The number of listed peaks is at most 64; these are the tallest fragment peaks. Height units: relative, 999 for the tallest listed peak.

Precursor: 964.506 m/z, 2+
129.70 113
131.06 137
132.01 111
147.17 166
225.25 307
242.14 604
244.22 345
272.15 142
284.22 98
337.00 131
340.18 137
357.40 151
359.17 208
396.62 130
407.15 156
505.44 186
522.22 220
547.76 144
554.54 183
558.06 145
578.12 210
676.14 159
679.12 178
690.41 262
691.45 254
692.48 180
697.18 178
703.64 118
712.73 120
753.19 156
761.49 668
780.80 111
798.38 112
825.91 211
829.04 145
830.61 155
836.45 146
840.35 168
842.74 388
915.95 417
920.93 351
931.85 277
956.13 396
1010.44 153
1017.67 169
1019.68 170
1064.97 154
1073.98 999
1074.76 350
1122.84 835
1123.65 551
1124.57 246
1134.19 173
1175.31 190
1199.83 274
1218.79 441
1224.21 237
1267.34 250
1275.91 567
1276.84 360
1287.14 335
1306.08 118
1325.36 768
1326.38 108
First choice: RYSDHAGPAIPSVVAYPK (fairly high)
Mods: none
Molecular formula: C88H134N24O25
Calculated monoisotopic mass: 1926.9952 Da
Share of listed intensity explained: 9%
Protein match: MAP/microtubule affinity-regulating kinase 3 (Mark3, Q03141)
Order taken from the database: R1-D4, H5-Y16
Annotation: 147.17: y1 +K | 244.22: y2 +P | 522.22: b4 | 407.15: y3 or b3 | 761.49: y15++ or b15++

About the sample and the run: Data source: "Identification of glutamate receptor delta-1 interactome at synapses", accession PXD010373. Sample organism: Mus musculus. Protein cleavage by trypsin. Instrument used: Orbitrap Fusion Lumos. Fragmentation used: HCD. Fragment tolerance: 0.5 m/z.